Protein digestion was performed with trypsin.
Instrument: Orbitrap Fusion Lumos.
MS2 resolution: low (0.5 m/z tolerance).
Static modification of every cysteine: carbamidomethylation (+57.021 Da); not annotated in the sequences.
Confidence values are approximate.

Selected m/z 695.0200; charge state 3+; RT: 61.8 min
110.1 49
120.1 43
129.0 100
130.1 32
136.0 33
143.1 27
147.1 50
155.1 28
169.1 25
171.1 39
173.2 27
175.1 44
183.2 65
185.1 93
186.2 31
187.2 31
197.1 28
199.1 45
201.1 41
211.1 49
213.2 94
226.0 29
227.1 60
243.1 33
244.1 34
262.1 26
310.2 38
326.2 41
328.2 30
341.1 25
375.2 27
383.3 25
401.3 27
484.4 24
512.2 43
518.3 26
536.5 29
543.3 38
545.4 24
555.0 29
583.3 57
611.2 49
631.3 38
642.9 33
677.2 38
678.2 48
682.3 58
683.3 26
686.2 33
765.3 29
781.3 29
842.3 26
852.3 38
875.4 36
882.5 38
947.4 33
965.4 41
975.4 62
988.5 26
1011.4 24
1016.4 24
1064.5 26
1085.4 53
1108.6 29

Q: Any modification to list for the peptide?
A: The answer is no.

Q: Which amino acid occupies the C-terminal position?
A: Lysine, symbol K.

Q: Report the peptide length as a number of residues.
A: Residues: 19.

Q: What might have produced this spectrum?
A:
#1 DQTEHPGPLPETVVAHLDK | confident

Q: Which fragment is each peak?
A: 110.1 is H immonium; 129.0 is y1-H2O; 147.1 is y1; 173.2 is b3(2+); 226.0 is b2-H2O; 244.1 is b2; 262.1 is y2; 328.2 is b3-NH3; 375.2 is y3; 383.3 is b7(2+); 512.2 is y4; 555.0 is y10(2+); 583.3 is y5; 611.2 is b5; 682.3 is y6; 683.3 is y6 isotope; 765.3 is b7; 781.3 is y7; 882.5 is y8; 975.4 is b9; 1011.4 is y9; 1108.6 is y10

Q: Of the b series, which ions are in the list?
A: b2, b3, b5, b7 and b9.

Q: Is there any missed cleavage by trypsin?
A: None were missed.